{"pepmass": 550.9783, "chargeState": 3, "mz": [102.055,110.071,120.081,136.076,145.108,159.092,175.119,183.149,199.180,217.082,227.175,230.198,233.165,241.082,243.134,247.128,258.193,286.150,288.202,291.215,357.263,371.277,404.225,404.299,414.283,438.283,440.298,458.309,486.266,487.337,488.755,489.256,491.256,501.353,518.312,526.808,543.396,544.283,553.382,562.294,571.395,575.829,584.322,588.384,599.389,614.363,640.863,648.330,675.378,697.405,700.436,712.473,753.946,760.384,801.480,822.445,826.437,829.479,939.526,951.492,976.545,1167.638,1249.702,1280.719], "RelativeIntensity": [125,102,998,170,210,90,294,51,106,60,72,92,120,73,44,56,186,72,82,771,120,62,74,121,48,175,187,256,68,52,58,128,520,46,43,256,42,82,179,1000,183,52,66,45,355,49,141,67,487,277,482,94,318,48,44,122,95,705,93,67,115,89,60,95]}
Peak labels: y1 +R (175.119), y3 +TQ (404.225), y4 +S (491.256), y5 +A (562.294), y6 +L (675.378), y7 +F (822.445), y8 +E (951.492), b1 +[+144.1021]-L (258.193), b2 +V (357.263), b3 +T (458.309), b4 +L (571.395), b5 +E (700.436), b6 +E (829.479), b7 +F (976.545), y2-NH3 (286.150), y5-H2O (544.283), b3-H2O (440.298), b4-H2O (553.382), a1 (230.198), a4 (543.396), a6 (801.480), int LE (243.134), imm(E) (102.055), imm(F) (120.081), intact tag (145.108)
Top candidate: [+144.1021]-LVTLEEFLASTQR
Probability: 99%
PTMs: an iTRAQ 4-plex tag on the N-terminus
Error: +1.2 ppm
Bond coverage: 11 of 12
From protein: Nucleobindin-1 (Nucb1, Q02819)
Residues: 310-322
Organism: Mus musculus
Order taken from the database: T11-Q12

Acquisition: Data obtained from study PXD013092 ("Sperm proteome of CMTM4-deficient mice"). The sample comes from Mus musculus. Experimental condition: material: sperm; itraq mix: Cmtm4 knockout and wild type. The proteins were cleaved with trypsin. The mass spectrometer was Q Exactive.